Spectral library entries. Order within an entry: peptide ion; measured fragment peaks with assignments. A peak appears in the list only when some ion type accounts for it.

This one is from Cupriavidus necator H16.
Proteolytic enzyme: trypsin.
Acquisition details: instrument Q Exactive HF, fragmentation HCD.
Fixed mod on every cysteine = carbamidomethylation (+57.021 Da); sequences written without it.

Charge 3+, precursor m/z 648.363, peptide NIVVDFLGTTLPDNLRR
<peaks>
    143.118/37 = LG-CO internal
    159.077/24 = GT internal
    171.113/20 = LG internal
    171.149/36 = VV-CO internal
    175.119/107 = y1
    199.144/19 = VV internal
    200.140/962 = a2
    211.108/16 = b2-NH3
    228.134/403 = b2
    233.165/21 = FL-CO internal
    235.108/17 = DF-CO internal
    261.160/17 = FL internal
    263.103/21 = DF internal
    279.677/22 = y4^2
    299.207/34 = a3
    310.176/16 = b3-NH3
    314.171/45 = VVD internal
    327.203/189 = b3
    362.171/32 = VDF internal
    475.254/20 = VDFL internal
    558.347/146 = y4
    571.818/142 = y10^2
    628.359/86 = y11^2
    693.382/11 = y12-NH3^2
    701.894/367 = y12^2
    750.401/18 = y13-H2O^2
    750.902/22 = y13-NH3^2
    753.400/68 = y6-NH3
    759.407/288 = y13^2
    770.427/48 = y6
    799.936/22 = y14-H2O^2
    800.434/24 = y14-NH3^2
    808.942/566 = y14^2
    849.475/46 = y15-H2O^2
    858.475/999 = b8
    866.477/14 = y7-NH3
    967.531/33 = y8-NH3
    1125.601/44 = y10-NH3
    1142.633/32 = y10
</peaks>
Estimated confidence: very high

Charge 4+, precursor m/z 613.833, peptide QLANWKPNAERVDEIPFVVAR
<peaks>
    175.119/73 = y1
    186.087/42 = AN internal
    214.155/149 = a2
    217.134/72 = PF-CO internal
    224.139/41 = b2-H2O
    225.124/27 = b2-NH3
    242.150/43 = b2
    245.128/53 = PF internal
    246.156/32 = y2
    273.135/50 = NW-CO internal
    295.176/26 = b3-H2O
    296.161/20 = b3-NH3
    301.129/32 = NW internal
    315.182/57 = WK internal
    344.711/323 = y6^2
    345.225/104 = y3
    372.167/30 = ANW internal
    409.219/62 = b4-H2O
    410.199/29 = b4-NH3
    444.293/248 = y4
    568.286/33 = b10-NH3^2
    571.309/18 = y15^3
    591.362/238 = y5
    595.302/68 = b5-H2O
    596.283/51 = b5-NH3
    609.331/184 = prec-H2O^4
    609.581/234 = prec-NH3^4
    609.832/194 = prec-NH3^4 isotope
    688.414/411 = y6
    714.046/40 = y18^3
    714.382/71 = y18^3 isotope
    723.394/37 = b6-H2O
    737.727/185 = y19^3
    750.914/43 = y13^2
    752.888/18 = b13-H2O^2
    753.382/57 = b13-NH3^2
    775.423/35 = y20^3
    807.938/56 = y14^2
    817.408/120 = b14-H2O^2
    817.903/257 = b14-NH3^2
    826.416/29 = b14^2
    847.952/28 = y15-NH3^2
    856.460/999 = y15^2
    873.949/93 = b15-H2O^2
    874.447/140 = b15-NH3^2
    882.954/30 = b15^2
    920.508/94 = y16^2
    930.541/56 = y8
    996.014/23 = b17-H2O^2
    996.507/47 = b17-NH3^2
    1013.552/40 = y17^2
</peaks>
Estimated confidence: very high

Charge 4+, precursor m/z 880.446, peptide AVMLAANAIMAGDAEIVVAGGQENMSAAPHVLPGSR
<peaks>
    302.153/300 = b3
    316.168/67 = MLA internal
    373.134/67 = GDAE internal
    375.133/95 = ENM internal
    387.207/69 = MLAA internal
    415.237/170 = b4
    416.225/999 = y4
    486.274/194 = b5
    529.310/593 = y5
    557.311/180 = b6
    628.380/97 = y6
    654.326/76 = b7-NH3
    668.843/104 = y13^2
    671.353/115 = b7
    725.364/108 = b8-NH3
    733.365/150 = y14^2
    742.391/352 = b8
    825.904/288 = y16^2
    838.450/120 = b9-NH3
    845.903/112 = y17-NH3^2
    854.415/940 = y17^2
    855.484/168 = b9
    862.490/986 = y8
    889.931/582 = y18^2
    933.527/278 = y9
    939.465/490 = y19^2
    986.524/131 = b10
    989.003/300 = y20^2
    1004.564/196 = y10
    1045.550/74 = y21^2
    1057.558/151 = b11
    1091.596/338 = y11
    1222.644/112 = y12
    1229.602/80 = b13
    1336.676/194 = y13
    1429.682/238 = b15
    1465.721/80 = y14
</peaks>
Estimated confidence: very high